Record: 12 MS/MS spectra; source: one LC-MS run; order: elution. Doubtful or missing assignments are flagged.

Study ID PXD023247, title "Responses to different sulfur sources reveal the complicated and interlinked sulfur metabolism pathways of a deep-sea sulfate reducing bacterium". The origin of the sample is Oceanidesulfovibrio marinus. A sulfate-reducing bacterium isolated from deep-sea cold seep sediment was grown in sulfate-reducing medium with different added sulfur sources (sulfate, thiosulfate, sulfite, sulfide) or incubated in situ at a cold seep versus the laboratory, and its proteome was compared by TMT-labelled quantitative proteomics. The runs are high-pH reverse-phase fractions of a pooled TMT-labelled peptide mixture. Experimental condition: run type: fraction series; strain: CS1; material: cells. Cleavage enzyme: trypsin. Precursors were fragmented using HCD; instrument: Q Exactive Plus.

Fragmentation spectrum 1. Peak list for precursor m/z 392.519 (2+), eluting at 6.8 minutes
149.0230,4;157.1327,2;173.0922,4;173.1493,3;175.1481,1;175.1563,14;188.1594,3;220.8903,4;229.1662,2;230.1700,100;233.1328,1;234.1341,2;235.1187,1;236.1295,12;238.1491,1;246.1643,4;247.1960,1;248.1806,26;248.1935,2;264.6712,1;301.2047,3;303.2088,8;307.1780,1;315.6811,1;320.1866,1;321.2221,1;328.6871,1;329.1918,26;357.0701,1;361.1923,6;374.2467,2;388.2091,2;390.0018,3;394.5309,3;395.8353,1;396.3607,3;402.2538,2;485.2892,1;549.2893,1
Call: unknown

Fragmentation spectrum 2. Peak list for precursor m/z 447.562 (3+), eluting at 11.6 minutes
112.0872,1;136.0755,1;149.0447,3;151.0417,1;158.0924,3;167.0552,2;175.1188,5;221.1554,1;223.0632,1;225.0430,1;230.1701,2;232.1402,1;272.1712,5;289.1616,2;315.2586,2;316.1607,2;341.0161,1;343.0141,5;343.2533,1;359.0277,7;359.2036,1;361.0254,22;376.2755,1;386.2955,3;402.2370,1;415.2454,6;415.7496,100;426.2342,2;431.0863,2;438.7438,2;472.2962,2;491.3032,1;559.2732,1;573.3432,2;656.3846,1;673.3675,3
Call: no confident match

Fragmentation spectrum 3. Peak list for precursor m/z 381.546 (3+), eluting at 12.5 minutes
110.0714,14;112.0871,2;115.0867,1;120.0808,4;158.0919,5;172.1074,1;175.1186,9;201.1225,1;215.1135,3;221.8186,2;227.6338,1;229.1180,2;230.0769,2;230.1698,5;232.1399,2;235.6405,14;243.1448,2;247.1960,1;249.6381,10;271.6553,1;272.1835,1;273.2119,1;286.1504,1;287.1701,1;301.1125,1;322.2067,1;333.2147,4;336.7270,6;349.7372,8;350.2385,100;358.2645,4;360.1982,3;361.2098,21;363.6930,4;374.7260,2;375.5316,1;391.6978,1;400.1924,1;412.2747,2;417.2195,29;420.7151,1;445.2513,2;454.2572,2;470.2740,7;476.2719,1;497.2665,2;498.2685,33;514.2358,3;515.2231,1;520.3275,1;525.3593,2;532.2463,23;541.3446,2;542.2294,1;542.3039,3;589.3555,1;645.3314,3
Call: unidentified

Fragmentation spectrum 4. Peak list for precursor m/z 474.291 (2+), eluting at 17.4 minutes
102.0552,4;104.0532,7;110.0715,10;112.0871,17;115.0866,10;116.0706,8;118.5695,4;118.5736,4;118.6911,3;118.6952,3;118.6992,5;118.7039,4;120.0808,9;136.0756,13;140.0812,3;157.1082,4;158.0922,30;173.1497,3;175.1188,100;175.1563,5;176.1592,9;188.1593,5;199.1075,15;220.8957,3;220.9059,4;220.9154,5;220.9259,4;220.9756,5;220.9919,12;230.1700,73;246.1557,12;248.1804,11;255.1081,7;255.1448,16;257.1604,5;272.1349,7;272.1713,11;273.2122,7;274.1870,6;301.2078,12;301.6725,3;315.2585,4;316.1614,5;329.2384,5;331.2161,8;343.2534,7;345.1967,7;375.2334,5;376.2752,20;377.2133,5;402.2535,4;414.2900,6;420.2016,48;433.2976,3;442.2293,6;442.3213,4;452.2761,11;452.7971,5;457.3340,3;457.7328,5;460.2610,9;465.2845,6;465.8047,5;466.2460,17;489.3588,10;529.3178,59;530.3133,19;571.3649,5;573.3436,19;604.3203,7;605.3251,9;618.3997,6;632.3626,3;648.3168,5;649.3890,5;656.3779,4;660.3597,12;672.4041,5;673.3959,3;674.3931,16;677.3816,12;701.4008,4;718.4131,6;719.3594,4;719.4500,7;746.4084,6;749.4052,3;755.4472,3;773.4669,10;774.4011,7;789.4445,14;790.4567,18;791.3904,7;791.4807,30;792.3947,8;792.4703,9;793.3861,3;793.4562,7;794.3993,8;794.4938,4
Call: unknown

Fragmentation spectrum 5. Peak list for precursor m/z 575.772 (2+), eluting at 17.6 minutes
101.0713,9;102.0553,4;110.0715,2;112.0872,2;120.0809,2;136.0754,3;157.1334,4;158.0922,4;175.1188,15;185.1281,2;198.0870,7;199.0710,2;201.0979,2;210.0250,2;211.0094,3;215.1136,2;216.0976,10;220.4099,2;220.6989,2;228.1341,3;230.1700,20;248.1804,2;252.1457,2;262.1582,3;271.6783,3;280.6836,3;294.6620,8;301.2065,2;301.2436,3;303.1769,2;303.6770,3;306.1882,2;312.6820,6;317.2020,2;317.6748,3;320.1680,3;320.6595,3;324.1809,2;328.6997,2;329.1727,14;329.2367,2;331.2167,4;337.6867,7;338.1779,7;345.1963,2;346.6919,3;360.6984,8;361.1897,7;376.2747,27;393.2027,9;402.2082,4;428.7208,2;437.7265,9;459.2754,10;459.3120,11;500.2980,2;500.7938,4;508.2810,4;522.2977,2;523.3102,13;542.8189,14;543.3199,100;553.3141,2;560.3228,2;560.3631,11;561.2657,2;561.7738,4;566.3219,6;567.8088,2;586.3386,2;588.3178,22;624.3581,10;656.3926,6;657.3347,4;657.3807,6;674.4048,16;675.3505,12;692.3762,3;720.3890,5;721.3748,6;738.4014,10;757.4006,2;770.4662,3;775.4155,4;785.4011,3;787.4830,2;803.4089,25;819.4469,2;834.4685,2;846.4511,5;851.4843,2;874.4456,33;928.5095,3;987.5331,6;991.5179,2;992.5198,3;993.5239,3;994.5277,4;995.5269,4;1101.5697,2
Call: no reliable match
Part of the spectrum fits: (tmt)-TQESQALNTM(ox)K(tmt), 3+, precursor 575.65. Ions: y1 376.2747, b2 459.2754, y2 523.3102, b3 588.3178, y3 624.3581, b4 675.3505, y4 738.4014, b5 803.4089, y5 851.4843, b6 874.4456, b7 987.5331, b8 1101.5697

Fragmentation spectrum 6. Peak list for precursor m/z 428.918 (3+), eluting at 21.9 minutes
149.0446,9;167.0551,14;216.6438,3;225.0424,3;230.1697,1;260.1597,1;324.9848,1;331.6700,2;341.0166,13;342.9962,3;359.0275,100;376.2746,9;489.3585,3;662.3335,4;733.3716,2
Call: none found

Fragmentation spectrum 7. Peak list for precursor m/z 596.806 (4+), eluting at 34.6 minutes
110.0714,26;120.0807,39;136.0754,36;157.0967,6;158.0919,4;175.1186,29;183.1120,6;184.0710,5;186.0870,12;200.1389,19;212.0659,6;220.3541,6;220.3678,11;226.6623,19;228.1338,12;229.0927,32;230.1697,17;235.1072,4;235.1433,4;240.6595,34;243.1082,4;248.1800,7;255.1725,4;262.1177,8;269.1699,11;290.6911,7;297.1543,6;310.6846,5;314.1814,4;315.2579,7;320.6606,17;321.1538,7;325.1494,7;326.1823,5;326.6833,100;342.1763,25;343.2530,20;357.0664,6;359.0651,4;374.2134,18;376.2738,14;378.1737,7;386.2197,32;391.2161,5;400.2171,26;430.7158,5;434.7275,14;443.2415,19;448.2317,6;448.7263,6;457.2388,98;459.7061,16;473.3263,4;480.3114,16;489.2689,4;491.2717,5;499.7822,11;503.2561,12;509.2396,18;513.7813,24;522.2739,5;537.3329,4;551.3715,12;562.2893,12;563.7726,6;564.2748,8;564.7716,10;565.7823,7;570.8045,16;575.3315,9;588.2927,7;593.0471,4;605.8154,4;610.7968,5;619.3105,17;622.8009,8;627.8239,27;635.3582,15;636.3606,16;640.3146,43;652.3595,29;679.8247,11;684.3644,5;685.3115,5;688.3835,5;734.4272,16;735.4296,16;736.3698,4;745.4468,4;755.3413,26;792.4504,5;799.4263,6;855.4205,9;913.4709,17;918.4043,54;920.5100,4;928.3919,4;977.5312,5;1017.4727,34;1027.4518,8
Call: no peptide assigned

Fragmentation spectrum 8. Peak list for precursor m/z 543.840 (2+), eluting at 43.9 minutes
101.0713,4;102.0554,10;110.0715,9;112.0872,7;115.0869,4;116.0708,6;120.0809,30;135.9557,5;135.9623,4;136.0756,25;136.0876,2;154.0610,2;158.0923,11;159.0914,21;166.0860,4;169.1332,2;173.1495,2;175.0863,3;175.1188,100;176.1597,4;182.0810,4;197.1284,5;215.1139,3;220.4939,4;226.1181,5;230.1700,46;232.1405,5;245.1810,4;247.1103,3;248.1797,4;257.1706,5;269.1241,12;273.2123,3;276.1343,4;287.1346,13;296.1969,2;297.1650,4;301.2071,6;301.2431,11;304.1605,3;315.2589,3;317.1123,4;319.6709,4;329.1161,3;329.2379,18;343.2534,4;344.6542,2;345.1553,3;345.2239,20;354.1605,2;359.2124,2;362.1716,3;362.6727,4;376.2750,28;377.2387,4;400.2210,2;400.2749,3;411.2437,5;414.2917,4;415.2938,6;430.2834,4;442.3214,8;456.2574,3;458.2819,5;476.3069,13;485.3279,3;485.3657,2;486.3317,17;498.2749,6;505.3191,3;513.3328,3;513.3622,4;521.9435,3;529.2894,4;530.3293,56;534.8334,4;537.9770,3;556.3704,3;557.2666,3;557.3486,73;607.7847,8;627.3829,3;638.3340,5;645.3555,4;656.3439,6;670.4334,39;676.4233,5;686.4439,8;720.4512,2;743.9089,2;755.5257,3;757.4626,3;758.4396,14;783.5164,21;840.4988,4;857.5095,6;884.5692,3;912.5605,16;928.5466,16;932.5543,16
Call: (tmt)-VLDLIER, 0.75
Fragment matches:
y1	175.1188
y2	304.1605
y4	530.3293
y5	645.3555
y6	758.4396
b1	329.2379
b2	442.3214
b3	557.3486
b4	670.4334
b5	783.5164
b6	912.5605
y1-17	158.0923
y2-17	287.1346
y3-17	400.2210
a1	301.2431
a5	755.5257
a6	884.5692
precursor-18^2	534.8334
Imm-E	102.0554
Imm-R-17	112.0872
whole tag	230.1700

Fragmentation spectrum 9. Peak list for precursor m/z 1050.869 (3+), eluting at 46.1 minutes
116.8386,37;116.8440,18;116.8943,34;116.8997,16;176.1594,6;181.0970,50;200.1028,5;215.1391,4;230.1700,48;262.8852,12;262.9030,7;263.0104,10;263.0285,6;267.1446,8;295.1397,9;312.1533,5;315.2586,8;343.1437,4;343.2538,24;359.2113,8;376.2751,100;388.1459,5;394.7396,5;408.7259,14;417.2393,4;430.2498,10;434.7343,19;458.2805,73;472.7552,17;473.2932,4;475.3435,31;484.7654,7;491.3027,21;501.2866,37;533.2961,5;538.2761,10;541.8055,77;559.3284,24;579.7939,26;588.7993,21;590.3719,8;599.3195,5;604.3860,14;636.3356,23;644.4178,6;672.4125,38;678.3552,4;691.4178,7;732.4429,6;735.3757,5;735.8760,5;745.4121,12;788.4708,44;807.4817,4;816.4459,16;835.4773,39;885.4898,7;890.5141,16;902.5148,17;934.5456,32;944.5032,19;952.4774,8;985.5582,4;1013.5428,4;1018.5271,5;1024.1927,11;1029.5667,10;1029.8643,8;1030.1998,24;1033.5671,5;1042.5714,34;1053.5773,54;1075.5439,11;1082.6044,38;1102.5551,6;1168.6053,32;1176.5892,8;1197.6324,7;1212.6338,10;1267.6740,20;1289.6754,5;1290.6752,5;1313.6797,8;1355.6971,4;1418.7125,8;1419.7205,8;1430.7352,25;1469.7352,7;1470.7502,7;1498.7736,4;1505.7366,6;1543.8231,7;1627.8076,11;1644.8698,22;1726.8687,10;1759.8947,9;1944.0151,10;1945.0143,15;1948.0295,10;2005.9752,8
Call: unassigned
Part of the spectrum fits: (tmt)-LDTLYVDYTGQEVK(tmt), 2+, precursor 1051.58. Ions: y1 376.2751, b2 458.2805, y2 475.3435, b3 559.3284, y3 604.3860, b4 672.4125, y4 732.4429, b5 835.4773, y6 890.5141, b6 934.5456, y7 1053.5773, y8 1168.6053, b8 1212.6338, y9 1267.6740, b9 1313.6797, y10 1430.7352, y11 1543.8231, b12 1627.8076, y12 1644.8698, b13 1726.8687, y13 1759.8947

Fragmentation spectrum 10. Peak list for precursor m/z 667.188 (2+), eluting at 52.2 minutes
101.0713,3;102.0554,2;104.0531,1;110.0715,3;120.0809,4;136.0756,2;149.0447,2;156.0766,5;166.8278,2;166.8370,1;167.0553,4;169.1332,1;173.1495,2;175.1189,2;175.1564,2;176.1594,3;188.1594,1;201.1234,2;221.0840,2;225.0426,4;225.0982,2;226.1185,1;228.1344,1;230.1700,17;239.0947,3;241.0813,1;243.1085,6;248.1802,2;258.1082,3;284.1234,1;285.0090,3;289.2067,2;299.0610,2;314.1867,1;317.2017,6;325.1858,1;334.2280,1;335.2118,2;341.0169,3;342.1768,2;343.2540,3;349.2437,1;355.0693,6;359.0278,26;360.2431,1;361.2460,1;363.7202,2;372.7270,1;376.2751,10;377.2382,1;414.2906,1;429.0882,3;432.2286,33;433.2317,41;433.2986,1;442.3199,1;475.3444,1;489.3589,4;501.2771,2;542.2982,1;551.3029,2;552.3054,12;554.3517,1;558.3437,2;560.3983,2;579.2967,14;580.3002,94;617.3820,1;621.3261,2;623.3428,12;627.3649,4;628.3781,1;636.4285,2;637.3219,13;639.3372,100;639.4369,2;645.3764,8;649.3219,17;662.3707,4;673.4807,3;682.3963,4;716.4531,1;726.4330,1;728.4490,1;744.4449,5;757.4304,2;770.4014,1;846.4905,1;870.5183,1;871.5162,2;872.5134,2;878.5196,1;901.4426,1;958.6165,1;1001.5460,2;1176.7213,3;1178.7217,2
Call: not identified
Part of the spectrum fits: (tmt)-FGLDLALK(tmt), 2+, precursor 667.93. Ions: y1 376.2751, y2 489.3589, y3 560.3983, b4 662.3707, y4 673.4807, b6 846.4905, y7 958.6165

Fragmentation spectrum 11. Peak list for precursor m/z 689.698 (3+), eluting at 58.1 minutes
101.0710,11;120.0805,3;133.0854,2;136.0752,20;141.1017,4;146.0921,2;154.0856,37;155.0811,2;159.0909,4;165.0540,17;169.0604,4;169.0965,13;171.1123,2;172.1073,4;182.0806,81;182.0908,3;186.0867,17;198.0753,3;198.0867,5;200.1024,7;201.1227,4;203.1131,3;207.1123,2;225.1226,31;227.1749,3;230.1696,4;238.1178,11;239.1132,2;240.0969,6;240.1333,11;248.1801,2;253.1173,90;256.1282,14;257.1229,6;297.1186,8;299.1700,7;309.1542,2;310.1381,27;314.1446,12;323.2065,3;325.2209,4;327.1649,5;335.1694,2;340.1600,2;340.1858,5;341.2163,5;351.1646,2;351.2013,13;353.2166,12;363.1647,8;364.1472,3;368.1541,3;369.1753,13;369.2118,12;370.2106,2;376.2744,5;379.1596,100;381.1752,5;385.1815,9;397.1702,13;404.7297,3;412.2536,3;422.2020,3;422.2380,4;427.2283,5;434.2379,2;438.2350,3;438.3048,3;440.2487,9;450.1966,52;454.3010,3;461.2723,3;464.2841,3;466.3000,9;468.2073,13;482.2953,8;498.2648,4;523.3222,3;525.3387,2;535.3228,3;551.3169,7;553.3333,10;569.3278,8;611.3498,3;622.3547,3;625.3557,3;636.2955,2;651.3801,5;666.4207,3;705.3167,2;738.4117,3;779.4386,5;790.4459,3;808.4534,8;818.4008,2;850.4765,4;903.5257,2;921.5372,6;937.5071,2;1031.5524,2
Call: none found

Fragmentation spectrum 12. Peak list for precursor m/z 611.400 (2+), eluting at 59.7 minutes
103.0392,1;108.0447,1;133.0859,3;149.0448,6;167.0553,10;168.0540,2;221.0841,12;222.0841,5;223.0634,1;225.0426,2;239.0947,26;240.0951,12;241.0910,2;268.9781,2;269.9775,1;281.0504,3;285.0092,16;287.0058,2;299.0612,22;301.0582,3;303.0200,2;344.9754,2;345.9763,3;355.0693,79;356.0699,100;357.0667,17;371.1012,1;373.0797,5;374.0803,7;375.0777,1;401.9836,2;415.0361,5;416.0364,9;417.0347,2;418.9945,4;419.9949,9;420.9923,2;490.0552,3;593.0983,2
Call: unassigned